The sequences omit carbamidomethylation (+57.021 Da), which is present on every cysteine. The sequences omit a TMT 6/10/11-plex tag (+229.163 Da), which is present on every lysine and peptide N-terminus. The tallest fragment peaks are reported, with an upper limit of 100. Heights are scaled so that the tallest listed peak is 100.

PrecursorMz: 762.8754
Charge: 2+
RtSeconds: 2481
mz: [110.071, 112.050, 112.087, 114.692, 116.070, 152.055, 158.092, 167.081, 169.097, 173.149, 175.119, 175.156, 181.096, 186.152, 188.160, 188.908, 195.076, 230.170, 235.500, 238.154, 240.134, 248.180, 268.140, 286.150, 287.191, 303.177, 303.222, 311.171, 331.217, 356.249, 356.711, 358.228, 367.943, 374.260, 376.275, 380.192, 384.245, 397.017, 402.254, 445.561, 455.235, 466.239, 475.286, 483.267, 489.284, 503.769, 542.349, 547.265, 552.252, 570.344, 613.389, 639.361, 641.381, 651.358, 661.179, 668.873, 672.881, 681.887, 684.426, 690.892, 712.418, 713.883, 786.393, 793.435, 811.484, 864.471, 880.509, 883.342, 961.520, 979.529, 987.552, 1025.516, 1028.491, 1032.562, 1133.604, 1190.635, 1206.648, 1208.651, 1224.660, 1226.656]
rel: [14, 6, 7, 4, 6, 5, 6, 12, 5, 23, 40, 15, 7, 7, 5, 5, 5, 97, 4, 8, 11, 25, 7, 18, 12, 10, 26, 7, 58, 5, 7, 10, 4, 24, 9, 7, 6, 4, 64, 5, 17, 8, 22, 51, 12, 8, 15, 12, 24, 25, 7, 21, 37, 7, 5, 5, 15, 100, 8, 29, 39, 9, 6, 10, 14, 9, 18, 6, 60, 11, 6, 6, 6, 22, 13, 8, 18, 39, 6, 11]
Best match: TAPAAAVS(ph)PM(ox)QR (confident)
Modified residues: phosphorylation on S8 and oxidation on M10 | Elemental formula: C58[13C]4H107N17[15N]O22PS | Precursor mass error: -0.5 ppm | Matched intensity: 46% | Backbone bonds with an ion: 9 of 11 | Species: Homo sapiens | Observed mass: 1523.736 Da
Fragment annotation: whole tag (230.170) | b2 (402.254) | b1 (331.217) | y4-CH4SO (483.267) | y1 (175.119) | b6 (712.418) | b5 (641.381) | a1 (303.222) | b4 (570.344) | a2 (374.260) | b8-H3PO4 (880.509) | y2-NH3 (286.150) | a4 (542.349) | b7 (811.484) | y4 (547.265) | internal APA (240.134) | y2 (303.177) | precursor-H3PO4^2 (713.883) | a6 (684.426) | internal APAA (311.171) | a5 (613.389) | R-NH3 immonium (112.087) | y10-H3PO4 (1025.516) | y7-H3PO4 (786.393) | y1-NH3 (158.092) | b2-H2O (384.245)

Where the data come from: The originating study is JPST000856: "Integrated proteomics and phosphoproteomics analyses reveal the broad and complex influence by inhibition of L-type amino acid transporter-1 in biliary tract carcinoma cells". The biological source of the sample is Homo sapiens. Sample conditions: strain: HuCCT1; material: biliary tract cancer cells; extract: IMAC phosphopeptide enrichment. Proteins were cut into peptides with trypsin. Note that the instrument was Q Exactive.